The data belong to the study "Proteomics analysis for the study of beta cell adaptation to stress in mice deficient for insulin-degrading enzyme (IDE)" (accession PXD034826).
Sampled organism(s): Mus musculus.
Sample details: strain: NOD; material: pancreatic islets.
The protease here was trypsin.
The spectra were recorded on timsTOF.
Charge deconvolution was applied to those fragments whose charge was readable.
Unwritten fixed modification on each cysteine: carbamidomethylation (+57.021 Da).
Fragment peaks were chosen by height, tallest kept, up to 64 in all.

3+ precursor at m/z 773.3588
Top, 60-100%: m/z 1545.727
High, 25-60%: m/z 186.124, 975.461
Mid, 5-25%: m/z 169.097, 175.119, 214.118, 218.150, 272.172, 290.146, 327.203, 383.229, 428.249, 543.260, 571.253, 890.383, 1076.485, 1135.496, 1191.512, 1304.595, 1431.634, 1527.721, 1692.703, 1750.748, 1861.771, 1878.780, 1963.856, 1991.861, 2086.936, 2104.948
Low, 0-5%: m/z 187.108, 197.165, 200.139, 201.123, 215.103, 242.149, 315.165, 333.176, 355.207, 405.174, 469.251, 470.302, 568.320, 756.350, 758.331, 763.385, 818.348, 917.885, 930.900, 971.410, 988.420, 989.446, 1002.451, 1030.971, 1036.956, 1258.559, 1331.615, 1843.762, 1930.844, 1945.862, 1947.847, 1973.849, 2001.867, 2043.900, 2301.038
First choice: NVIIWGNHSSTQYPDVNHAK and a calcium ion in place of two protons (+37.947 Da), position not fixed by the fragments
Estimated confidence: 0.40
Precursor neutral mass: 2317.055 Da
Peak annotations:
218.150 y(2)
355.207 y(3)
469.251 y(4)
568.320 y(5)
818.348 y(7)
1692.703 y(15)
1878.780 y(16)
1991.861 y(17)
2104.948 y(18)
214.118 b(2)
327.203 b(3)
1750.748 b(15)
1963.856 b(17)
200.139 y(2)-H2O
201.123 y(2)-NH3
1973.849 y(17)-H2O
2086.936 y(18)-H2O
1945.862 b(17)-H2O
186.124 a(2)